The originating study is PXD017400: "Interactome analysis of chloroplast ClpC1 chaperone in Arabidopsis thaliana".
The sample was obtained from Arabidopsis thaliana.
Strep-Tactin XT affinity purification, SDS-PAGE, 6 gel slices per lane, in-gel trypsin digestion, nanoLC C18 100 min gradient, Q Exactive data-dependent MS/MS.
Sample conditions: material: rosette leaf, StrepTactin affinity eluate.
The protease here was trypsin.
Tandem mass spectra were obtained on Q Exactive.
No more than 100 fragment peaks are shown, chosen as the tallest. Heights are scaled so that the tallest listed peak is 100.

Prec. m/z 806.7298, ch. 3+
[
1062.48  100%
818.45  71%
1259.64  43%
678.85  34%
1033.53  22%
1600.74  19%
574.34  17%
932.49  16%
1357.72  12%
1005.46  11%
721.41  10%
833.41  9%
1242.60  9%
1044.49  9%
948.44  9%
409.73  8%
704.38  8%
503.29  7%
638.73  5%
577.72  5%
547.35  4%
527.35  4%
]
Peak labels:
y5	503.29
y6 +A	574.34
y7 +F	721.41
y8 +P	818.45
y8(2+)	409.73
y9 +N	932.49
y10 +T	1033.53
y12 +PE	1259.64
y13(2+) +P	678.85
b6	704.38
b7 +E	833.41
b8 +N[Deamidated]	948.44
b9 +G	1005.46
b10 +G	1062.48
b15	1600.74
y12-17	1242.60
b10-18	1044.49
Likeliest peptide: LRAAYEEN[Deamidated]GGPPETNPFASGAIR
Assignment confidence: high
Mods: deamidation on N8 | Chemical formula: C105H160N30O36 | Error: +2.7 ppm | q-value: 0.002 | Protein match: Protein LIGHT-DEPENDENT SHORT HYPOCOTYLS 10 (LSH10, Q9S7R3) | Location: 108-130 | Residues the ladder does not order: L1-E6, P12-E13, S19-R23